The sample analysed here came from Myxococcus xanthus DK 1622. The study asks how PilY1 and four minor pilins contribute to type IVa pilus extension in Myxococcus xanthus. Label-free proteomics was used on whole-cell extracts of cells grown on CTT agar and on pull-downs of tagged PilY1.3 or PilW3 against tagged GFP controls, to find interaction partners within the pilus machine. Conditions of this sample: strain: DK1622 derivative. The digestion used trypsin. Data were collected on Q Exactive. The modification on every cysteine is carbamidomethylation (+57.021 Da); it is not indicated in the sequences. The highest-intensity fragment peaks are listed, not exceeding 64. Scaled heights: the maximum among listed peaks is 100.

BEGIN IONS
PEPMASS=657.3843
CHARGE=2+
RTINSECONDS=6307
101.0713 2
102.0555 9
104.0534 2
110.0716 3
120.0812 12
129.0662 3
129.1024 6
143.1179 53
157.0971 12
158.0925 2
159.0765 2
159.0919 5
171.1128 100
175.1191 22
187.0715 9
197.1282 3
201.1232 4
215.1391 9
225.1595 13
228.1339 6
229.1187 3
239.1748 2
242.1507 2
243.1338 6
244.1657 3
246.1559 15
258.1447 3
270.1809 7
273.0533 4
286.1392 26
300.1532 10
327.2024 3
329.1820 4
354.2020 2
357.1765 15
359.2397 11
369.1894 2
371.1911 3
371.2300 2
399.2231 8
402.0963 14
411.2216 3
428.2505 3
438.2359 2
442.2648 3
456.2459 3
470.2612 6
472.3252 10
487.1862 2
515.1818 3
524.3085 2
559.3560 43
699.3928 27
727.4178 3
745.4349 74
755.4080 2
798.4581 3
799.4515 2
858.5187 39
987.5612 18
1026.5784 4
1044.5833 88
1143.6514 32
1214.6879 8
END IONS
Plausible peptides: {"VAVGELWSLIAR": "confident, 99%"}
Mods: none; Chemical formula: C61H100N16O16; Monoisotopic mass: 1312.7503 Da; Bond coverage: 11 of 11; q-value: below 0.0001; Taxon: Myxococcus xanthus; Neutral mass: 1312.754 Da; Residues whose order the peaks leave open: none
Interpreted peaks:
171.1128: b_2
1044.5833: y_9
745.4349: y_6
143.1179: a_2
559.3560: y_5
858.5187: y_7
1143.6514: y_10
286.1392: int VGE
175.1191: y_1
987.5612: y_8
357.1765: int AVGE
246.1559: y_2
157.0971: int VG
359.2397: y_3
472.3252: y_4
300.1532: int GEL
187.0715: int GE
102.0555: immonium E
215.1391: int EL-CO
1214.6879: y_11
399.2231: int VGEL
270.1809: b_3
129.1024: int VG-CO
243.1338: int EL
228.1339: int AVG
159.0919: immonium W
201.1232: int SL
1026.5784: y_9-H2O
428.2505: a_5
327.2024: b_4
456.2459: b_5
727.4178: y_6-H2O
438.2359: b_5-H2O
159.0765: int GE-CO
158.0925: y_1-NH3
755.4080: b_7